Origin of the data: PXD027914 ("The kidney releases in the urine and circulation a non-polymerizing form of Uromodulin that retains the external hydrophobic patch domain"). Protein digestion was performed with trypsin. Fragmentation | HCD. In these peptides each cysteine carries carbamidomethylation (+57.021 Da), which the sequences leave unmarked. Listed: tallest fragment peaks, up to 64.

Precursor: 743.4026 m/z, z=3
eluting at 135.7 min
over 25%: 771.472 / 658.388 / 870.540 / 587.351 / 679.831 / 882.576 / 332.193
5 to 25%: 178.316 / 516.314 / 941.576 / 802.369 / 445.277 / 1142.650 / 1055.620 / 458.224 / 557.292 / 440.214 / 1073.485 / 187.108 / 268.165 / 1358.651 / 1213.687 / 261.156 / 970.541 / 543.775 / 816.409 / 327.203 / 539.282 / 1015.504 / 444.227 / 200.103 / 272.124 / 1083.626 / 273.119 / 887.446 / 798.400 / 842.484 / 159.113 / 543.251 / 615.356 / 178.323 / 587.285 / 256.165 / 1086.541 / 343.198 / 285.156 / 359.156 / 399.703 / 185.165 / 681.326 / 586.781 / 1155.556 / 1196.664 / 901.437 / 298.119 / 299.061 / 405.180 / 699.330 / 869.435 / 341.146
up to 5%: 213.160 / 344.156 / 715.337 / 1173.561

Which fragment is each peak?
261.16 is y2, 332.19 is y3, 445.28 is y4, 516.31 is y5, 587.35 is y6, 658.39 is y7, 771.47 is y8, 870.54 is y9, 941.58 is y10, 1055.62 is y11, 1142.65 is y12, 1213.69 is y13, 187.11 is b2, 343.20 is b4, 458.22 is b5, 557.29 is b6, 816.41 is b9, 887.45 is b10, 1015.50 is b11, 1086.54 is b12, 1358.65 is b15, 1196.66 is y13-NH3, 268.17 is b3-H2O, 440.21 is b5-H2O, 539.28 is b6-H2O, 798.40 is b9-H2O, 869.44 is b10-H2O, 1155.56 is b13-H2O, 159.11 is a2, 185.17 is internal VL-CO, 200.10 is internal AQ, 213.16 is internal VL, 256.17 is internal LAA, 272.12 is internal VGD, 273.12 is internal ASN, 285.16 is internal NAV, 327.20 is internal LAAA, 344.16 is internal ASNA, 359.16 is internal SVGD

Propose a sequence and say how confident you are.
VSVGDVSTAAQASNAVLAAAIANK
Confidence: confident
Alternatives: nothing close

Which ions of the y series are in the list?
y2, y3, y4, y5, y6, y7, y8, y9, y10, y11, y12 and y13.

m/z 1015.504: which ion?
Ion: b11. m/z: 1015.504. Corresponds to the first 11 residues (VSVGDVSTAAQ), charge 1+.